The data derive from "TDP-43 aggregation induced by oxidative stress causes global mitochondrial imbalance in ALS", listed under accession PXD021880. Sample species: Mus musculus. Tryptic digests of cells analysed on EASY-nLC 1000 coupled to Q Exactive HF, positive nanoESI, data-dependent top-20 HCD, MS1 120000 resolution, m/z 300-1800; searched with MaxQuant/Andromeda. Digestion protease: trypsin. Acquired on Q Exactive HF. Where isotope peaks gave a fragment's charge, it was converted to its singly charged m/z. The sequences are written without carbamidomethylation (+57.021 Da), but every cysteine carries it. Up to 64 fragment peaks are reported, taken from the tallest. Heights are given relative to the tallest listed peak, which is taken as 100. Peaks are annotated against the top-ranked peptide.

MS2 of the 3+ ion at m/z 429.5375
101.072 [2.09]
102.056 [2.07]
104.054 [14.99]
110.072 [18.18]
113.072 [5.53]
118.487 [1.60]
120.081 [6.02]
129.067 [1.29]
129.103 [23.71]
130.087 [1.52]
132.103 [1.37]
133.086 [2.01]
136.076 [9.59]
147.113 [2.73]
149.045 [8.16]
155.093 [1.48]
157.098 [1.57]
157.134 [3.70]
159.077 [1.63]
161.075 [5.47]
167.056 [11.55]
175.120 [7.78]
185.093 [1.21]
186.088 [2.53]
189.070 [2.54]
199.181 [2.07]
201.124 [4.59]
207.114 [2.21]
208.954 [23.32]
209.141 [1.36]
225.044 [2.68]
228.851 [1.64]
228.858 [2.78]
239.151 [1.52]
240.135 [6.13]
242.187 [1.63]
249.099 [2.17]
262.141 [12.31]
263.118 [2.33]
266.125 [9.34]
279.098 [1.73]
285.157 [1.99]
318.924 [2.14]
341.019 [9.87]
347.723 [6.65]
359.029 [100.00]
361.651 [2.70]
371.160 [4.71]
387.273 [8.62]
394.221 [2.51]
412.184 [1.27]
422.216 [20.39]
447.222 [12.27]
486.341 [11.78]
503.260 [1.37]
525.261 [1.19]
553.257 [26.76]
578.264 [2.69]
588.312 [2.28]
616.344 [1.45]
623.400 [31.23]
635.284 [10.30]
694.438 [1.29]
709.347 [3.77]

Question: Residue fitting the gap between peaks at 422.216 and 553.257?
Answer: The separation is 131.041, consistent with methionine (M) at residue mass 131.040.

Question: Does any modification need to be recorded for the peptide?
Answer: No reportable modification.

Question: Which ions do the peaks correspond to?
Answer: {"262.141": "y2 +KD", "447.222": "y4 +GQ", "578.264": "y5 +M", "635.284": "y6 +G", "266.125": "b2 +HQ", "422.216": "b4 +GV", "553.257": "b5 +M", "709.347": "b7 +VG", "249.099": "b2-NH3", "412.184": "b8-NH3++", "394.221": "a4", "525.261": "a5", "285.157": "QGV internal", "101.072": "imm Q", "104.054": "imm M", "110.072": "imm H"}

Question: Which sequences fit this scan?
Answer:
1. HQGVMVGMGQKD - 99%

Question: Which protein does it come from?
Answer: Actin, cytoplasmic 2 (Actg1, P63260), residues 40 to 51 (not unique: other genes encoding it, 7).

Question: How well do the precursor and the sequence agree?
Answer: The computed m/z is 429.5375; the error is therefore 0.0 ppm.

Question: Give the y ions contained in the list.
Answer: y2, y4, y5 and y6.